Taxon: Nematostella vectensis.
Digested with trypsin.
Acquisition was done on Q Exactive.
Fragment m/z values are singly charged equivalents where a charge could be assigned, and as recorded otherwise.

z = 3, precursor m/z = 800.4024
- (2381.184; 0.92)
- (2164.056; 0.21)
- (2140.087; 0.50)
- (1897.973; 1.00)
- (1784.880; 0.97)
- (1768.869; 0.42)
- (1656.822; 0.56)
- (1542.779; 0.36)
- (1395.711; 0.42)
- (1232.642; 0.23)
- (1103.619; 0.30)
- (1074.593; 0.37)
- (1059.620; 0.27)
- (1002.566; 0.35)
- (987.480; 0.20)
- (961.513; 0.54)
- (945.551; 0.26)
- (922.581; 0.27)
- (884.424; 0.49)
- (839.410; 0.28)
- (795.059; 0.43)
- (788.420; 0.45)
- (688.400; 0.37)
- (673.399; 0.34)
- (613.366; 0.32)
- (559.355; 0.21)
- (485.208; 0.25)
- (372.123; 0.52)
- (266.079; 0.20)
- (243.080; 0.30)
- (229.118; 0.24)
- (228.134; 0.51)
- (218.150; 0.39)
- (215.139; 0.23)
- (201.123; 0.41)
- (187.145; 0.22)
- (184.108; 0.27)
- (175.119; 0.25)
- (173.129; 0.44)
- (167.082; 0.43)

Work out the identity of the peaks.
218.150 (y2 +AK) | 673.399 (y6) | 788.420 (y7 +D) | 1002.566 (y9 +TL) | 1232.642 (y11 +ET) | 1395.711 (y12 +Y) | 1542.779 (y13 +F) | 1656.822 (y14 +N) | 1784.880 (y15 +Q) | 1897.973 (y16 +L) | 2140.087 (y18 +EL) | 201.123 (y2-NH3) | 884.424 (y15-NH3 2+) | 243.080 (b2-NH3) | 372.123 (b3-NH3) | 485.208 (b4-NH3) | 839.410 (b7-H2O) | 187.145 (internal TL-CO) | 215.139 (internal TL) | 229.118 (internal LD)

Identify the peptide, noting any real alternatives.
1. QMELLQNFYETTLDALRDAK | very strong

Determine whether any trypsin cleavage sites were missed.
Missed cleavages: 1; C-terminal to R17.

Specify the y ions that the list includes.
y2, y6, y7, y9, y11, y12, y13, y14, y15, y16 and y18.

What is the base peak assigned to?
m/z 1897.973 corresponds to y16, i.e. the last 16 residues (LQNFYETTLDALRDAK), charge 1+.